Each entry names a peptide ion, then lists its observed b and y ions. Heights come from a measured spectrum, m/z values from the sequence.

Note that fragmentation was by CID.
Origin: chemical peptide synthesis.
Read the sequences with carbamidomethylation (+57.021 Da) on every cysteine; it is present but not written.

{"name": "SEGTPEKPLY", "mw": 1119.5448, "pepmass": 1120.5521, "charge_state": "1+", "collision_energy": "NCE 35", "mz": [375.151, 392.218, 472.204, 520.313, 601.246, 649.356, 729.341, 746.408, 826.394, 847.456, 904.477, 939.478, 1033.520], "intensity": [3, 11, 1, 30, 19, 2, 53, 100, 9, 9, 55, 56, 2], "annotation": ["b4", "y3", "b5", "y4", "b6", "y5", "b7", "y6", "b8", "y7", "y8", "b9", "y9"]}

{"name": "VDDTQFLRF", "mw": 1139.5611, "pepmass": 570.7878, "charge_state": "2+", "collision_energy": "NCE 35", "mz": [166.086, 215.103, 322.187, 330.130, 406.227, 431.177, 435.271, 463.740, 488.248, 521.254, 559.236, 582.340, 706.304, 710.398, 811.446, 819.388, 926.473, 975.489, 1041.500], "intensity": [2, 8, 49, 8, 1, 9, 26, 3, 100, 2, 16, 46, 12, 22, 14, 28, 36, 23, 7], "annotation": ["y1", "b2", "y2", "b3", "y6^2", "b4", "y3", "y7^2", "b8^2", "y8^2", "b5", "y4", "b6", "y5", "y6", "b7", "y7", "b8", "y8"]}

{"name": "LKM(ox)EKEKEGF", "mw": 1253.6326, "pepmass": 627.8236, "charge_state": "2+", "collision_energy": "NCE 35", "mz": [242.186, 352.150, 369.195, 389.222, 452.252, 480.245, 507.234, 516.773, 518.264, 545.284, 571.282, 609.288, 646.359, 737.383, 775.402, 866.425, 903.497, 1013.461, 1032.539], "intensity": [41, 5, 8, 5, 12, 22, 36, 65, 15, 47, 38, 100, 22, 5, 5, 12, 24, 50, 7], "annotation": ["b2", "y3", "y6^2", "b3", "b7^2", "y4", "y8^2", "b8^2", "b4", "b9^2", "y9^2", "y5", "b5", "y6", "b6", "y7", "b7", "y8", "b8"]}

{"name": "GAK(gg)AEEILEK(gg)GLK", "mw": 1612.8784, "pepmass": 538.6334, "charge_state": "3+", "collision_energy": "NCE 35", "mz": [260.197, 280.182, 317.218, 344.703, 350.667, 371.204, 401.245, 407.209, 442.241, 457.787, 463.751, 522.308, 528.272, 559.356, 571.283, 586.830, 622.348, 649.341, 677.852, 688.399, 700.326, 734.394, 743.417, 778.936, 801.483, 813.410, 914.567, 926.494, 1043.609, 1055.537], "intensity": [9, 3, 36, 7, 4, 27, 64, 9, 8, 43, 9, 7, 9, 49, 14, 10, 53, 26, 22, 100, 54, 51, 69, 2, 72, 62, 5, 13, 2, 7], "annotation": ["y2", "y4^2", "y3", "y5^2", "b6^2", "b3", "y6^2", "b7^2", "b4", "y7^2", "b8^2", "y8^2", "b9^2", "y4", "b5", "y9^2", "y10^2", "b10^2", "b11^2", "y5", "b6", "b12^2", "y11^2", "y12^2", "y6", "b7", "y7", "b8", "y8", "b9"]}

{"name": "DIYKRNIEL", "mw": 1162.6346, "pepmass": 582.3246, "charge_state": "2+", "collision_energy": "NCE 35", "mz": [229.118, 260.642, 261.145, 374.229, 386.737, 392.182, 395.714, 452.256, 468.269, 488.271, 516.777, 520.277, 524.811, 644.373, 676.378, 772.468, 790.421, 903.505, 935.531, 1032.547], "intensity": [14, 2, 5, 3, 3, 5, 3, 15, 85, 5, 100, 5, 93, 27, 10, 29, 8, 20, 27, 5], "annotation": ["b2", "b4^2", "y2", "y3", "y6^2", "b3", "b6^2", "b7^2", "y7^2", "y4", "b8^2", "b4", "y8^2", "y5", "b5", "y6", "b6", "b7", "y7", "b8"]}

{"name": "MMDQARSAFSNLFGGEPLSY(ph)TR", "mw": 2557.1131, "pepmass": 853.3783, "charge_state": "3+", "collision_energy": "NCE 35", "mz": [276.167, 378.115, 408.686, 446.194, 473.208, 501.718, 506.174, 519.196, 530.229, 563.244, 577.211, 603.763, 606.228, 620.266, 660.305, 676.808, 717.327, 719.312, 733.312, 750.342, 760.843, 778.853, 807.364, 816.365, 820.344, 834.377, 871.885, 891.381, 913.411, 920.411, 945.408, 976.953, 991.462, 1002.429, 1020.469, 1026.981, 1038.450, 1059.451, 1091.010, 1125.482, 1206.519, 1214.044, 1239.525, 1319.603, 1352.609, 1499.677, 1742.762], "intensity": [4, 2, 17, 2, 3, 2, 2, 6, 5, 2, 2, 16, 18, 7, 6, 37, 6, 8, 7, 23, 13, 17, 14, 100, 29, 9, 27, 7, 2, 1, 6, 9, 3, 20, 7, 7, 12, 47, 3, 4, 29, 1, 4, 2, 8, 2, 2], "annotation": ["y2", "b3", "y6^2", "b8^2", "y7^2", "y8^2", "b4", "y3", "y9^2", "b10^2", "b5", "y10^2", "y4", "b11^2", "y11^2", "b12^2", "y12^2", "y5", "b6", "b13^2", "y13^2", "b14^2", "b15^2", "y6", "b7", "y14^2", "b16^2", "b8", "y16^2", "b17^2", "y7", "b18^2", "y17^2", "y8", "b19^2", "y18^2", "b9", "y9", "y19^2", "b10", "y10", "y21^2", "b11", "y11", "b12", "b13", "b16"]}

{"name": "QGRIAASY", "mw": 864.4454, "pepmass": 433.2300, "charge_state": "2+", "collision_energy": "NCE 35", "mz": [182.081, 269.113, 299.177, 340.150, 342.188, 411.187, 455.272, 524.271, 526.310, 597.347, 680.373, 684.379, 737.394], "intensity": [100, 91, 5, 21, 44, 42, 7, 5, 23, 67, 21, 70, 5], "annotation": ["y1", "y2", "b6^2", "y3", "b3", "y4", "b4", "y5", "b5", "b6", "y6", "b7", "y7"]}

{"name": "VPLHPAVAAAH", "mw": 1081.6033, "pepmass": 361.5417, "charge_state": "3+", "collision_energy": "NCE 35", "mz": [156.077, 197.128, 298.151, 308.184, 318.677, 369.188, 387.206, 428.756, 443.748, 447.271, 468.257, 492.275, 615.361, 636.346], "intensity": [3, 3, 1, 10, 24, 3, 5, 2, 20, 6, 7, 100, 1, 7], "annotation": ["y1", "b2", "y3", "b6^2", "y7^2", "y4", "y8^2", "b9^2", "y9^2", "b4", "y5", "y10^2", "b6", "y7"]}